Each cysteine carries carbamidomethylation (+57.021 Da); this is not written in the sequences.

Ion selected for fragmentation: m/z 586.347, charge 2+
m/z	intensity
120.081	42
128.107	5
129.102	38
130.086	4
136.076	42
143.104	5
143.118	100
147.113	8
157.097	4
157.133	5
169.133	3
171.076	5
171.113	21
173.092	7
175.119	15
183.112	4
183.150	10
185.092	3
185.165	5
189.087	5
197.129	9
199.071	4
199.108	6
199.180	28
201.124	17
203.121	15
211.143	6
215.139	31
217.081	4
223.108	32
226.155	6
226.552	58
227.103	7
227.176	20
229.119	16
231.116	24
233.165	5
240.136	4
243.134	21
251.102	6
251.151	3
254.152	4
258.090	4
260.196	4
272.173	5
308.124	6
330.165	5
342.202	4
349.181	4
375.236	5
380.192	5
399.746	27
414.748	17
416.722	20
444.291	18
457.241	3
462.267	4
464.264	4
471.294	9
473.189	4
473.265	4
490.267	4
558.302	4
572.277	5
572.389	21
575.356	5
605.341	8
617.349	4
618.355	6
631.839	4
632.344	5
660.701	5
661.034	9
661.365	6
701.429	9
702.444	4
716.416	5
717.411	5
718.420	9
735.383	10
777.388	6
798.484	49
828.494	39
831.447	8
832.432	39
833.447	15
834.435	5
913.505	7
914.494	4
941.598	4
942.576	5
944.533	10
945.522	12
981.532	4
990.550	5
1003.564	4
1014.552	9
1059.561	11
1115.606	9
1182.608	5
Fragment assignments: 175.12 (y1), 203.12 (a2), 231.12 (b2), 375.24 (y3), 414.75 (y7++), 471.29 (y8++), 490.27 (y4), 618.36 (y5), 828.49 (y7)
Hits:
* MVLPLKDLSR, likely, 75%
* anything else, unlikely, 25%

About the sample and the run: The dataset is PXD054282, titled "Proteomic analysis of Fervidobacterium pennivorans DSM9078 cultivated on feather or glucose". In terms of species, the sample is from Fervidobacterium pennivorans DSM 9078. Digestion enzyme: trypsin. For these measurements the instrument was Orbitrap Exploris 480.